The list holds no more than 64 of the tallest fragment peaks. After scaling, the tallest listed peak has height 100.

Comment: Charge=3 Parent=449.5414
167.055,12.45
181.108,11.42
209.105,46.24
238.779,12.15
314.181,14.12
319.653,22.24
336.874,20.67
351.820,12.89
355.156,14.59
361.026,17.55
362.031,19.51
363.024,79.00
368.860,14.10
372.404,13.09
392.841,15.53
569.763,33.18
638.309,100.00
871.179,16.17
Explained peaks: 638.309 (y6), 319.653 (y6^2), 569.763 (y10^2), 209.105 (b2 +HA), 355.156 (b6^2), 181.108 (a2)
Call: HAPEHHPGHGDR
P(correct): 60%
Measured neutral mass: 1345.602 Da

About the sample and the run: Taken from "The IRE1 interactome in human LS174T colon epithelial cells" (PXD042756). Sample from Homo sapiens. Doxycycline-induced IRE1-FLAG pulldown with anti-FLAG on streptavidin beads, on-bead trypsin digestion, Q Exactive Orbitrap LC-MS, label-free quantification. Enzyme used for proteolysis: trypsin. These spectra were measured on Q Exactive. Peaks come from MaxQuant's processed lists, in which most multiply charged fragments are given as 1+.